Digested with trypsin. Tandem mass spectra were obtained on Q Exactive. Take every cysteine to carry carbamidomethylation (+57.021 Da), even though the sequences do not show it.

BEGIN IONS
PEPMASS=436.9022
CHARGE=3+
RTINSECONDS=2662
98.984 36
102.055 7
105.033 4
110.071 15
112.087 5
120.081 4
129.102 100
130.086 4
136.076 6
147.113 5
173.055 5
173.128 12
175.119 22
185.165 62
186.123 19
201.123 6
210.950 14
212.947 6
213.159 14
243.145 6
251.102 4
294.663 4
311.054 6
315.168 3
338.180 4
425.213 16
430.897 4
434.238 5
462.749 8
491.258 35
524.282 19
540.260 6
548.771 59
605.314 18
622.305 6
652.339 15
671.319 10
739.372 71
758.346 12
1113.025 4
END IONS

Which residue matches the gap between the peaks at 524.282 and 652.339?
The gap amounts to 128.057; the matching residue is glutamine (Q) at residue mass 128.059.

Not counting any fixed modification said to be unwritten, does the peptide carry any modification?
No, there is none to report.

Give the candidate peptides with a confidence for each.
* VLDGGKSQVSYR (confidence 0.99)

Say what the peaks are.
imm(R-NH3) at 112.087 | imm(Y) at 136.076 | internal-DG at 173.055 | y1 at 175.119 | a2 at 185.165 | internal-GK at 186.123 | b2 at 213.159 | internal-GGK at 243.145 | internal-SY at 251.102 | internal-SQV at 315.168 | y2 at 338.180 | y3 at 425.213 | p-H2O 3+ at 430.897 | y7 2+ at 434.238 | y8 2+ at 462.749 | y9 2+ at 491.258 | y4 at 524.282 | y10-NH3 2+ at 540.260 | y10 2+ at 548.771 | y11 2+ at 605.314 | y5 at 652.339 | y6 at 739.372